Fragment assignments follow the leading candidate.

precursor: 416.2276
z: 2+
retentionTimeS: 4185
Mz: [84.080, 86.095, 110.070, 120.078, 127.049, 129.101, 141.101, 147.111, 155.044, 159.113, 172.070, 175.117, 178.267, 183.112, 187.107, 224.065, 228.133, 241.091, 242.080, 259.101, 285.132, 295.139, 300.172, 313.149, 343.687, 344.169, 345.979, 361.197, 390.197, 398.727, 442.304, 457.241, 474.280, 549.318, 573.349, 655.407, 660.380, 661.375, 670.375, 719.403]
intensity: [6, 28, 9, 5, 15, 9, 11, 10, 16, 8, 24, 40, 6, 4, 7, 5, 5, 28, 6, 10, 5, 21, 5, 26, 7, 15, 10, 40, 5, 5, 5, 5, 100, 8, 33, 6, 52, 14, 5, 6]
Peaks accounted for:
imm. L/I 86.10
b2-NH3 155.04
internal-SV-CO 159.11
b2 172.07
y1 175.12
internal-SV 187.11
b3-H2O 241.09
b3-NH3 242.08
b3 259.10
y2-NH3 344.17
y2 361.20
y3 474.28
y4 573.35
y5 660.38
Hits:
1. GNSVIWR: 99%
Modified residues: none
Error: +0.9 ppm
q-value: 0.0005
Observed mass: 830.441 Da

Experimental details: The peptides result from digestion with trypsin. Fragment ions were generated by HCD.